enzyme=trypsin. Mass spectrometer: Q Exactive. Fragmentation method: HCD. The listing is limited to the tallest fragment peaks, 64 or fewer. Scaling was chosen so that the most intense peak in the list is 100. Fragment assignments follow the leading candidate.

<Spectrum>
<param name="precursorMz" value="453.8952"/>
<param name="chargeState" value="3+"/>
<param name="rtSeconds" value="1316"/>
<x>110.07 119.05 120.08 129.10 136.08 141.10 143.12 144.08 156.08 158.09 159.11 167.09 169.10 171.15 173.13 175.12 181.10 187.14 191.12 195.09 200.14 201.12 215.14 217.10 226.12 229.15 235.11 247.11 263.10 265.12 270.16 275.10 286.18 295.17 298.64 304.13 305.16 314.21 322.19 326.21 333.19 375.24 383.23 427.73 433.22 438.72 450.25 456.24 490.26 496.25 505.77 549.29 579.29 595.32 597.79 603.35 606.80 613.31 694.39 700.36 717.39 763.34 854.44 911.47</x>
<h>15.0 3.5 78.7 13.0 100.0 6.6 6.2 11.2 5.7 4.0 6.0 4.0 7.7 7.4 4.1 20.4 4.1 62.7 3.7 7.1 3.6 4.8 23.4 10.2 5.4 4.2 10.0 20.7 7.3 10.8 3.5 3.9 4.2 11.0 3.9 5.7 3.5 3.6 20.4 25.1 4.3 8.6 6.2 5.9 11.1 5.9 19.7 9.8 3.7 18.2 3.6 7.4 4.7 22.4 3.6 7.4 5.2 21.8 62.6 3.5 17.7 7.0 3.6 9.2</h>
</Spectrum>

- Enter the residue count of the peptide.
  The peptide is 12 residues long.

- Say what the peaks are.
  120.08 is immonium F | 175.12 is y1 | 717.39 is y6 | 110.07 is immonium H | 235.11 is a2 | 456.24 is y8^2 | 911.47 is y8 | 375.24 is y3 | 549.29 is y10^2 | 603.35 is y5 | 263.10 is b2 | 427.73 is y7^2 | 606.80 is y11^2 | 158.09 is y1-NH3 | 490.26 is y4 | 854.44 is y7 | 597.79 is y11-H2O^2 | 505.77 is y9^2 | 700.36 is y6-NH3

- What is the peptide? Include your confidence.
  FDSVGHNLDTVR
How sure: confident, 99%

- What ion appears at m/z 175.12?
  The signal at m/z 175.12 corresponds to y1, namely the last residue (R), charge 1+.

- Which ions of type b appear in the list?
  b2.

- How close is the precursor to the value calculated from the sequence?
  The error is +4.3 ppm relative to the theoretical m/z of 453.8932.